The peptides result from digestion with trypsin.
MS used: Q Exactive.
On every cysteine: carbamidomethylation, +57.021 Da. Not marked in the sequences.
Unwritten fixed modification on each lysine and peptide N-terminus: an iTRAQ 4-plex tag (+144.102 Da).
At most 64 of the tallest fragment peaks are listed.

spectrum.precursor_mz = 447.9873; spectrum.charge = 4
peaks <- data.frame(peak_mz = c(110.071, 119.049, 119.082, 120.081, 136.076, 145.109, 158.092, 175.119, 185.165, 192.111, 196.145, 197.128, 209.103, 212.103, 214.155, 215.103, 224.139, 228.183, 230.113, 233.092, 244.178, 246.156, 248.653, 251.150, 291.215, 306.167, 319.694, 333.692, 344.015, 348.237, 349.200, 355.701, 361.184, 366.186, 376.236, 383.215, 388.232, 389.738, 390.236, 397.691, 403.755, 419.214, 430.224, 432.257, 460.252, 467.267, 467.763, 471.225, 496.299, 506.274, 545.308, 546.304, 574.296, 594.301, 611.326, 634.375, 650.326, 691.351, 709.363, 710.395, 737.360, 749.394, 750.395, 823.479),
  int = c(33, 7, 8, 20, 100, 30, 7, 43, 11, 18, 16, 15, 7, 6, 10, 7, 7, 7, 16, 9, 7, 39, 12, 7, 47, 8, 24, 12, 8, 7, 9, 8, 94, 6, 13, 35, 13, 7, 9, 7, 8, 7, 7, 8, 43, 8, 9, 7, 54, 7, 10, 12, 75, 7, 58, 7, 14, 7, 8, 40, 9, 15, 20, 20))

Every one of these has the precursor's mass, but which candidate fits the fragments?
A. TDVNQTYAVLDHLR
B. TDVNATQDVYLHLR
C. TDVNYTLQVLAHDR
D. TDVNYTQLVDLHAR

Candidate D: TDVNYTQLVDLHAR. Totals of matched b and y ions: 6 for A, 5 for B, 11 for C and 15 for D.

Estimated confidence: confident
Fragment matches:
m/z 110.071: imm H
m/z 136.076: imm Y
m/z 145.109: intact tag
m/z 158.092: y1-NH3
m/z 175.119: y1
m/z 192.111: y3++
m/z 209.103: internal HA
m/z 212.103: internal TQ-H2O
m/z 215.103: internal DV
m/z 230.113: internal TQ
m/z 246.156: b1
m/z 248.653: y4++
m/z 251.150: internal LH
m/z 306.167: y5++
m/z 355.701: y6++
m/z 361.184: b2
m/z 366.186: y3-NH3
m/z 383.215: y3
m/z 432.257: a3
m/z 460.252: b3
m/z 467.267: y8-H2O++
m/z 467.763: y8-NH3++
m/z 496.299: y4
m/z 546.304: a4
m/z 574.296: b4
m/z 594.301: y5-NH3
m/z 611.326: y5
m/z 709.363: a5
m/z 710.395: y6
m/z 737.360: b5
m/z 823.479: y7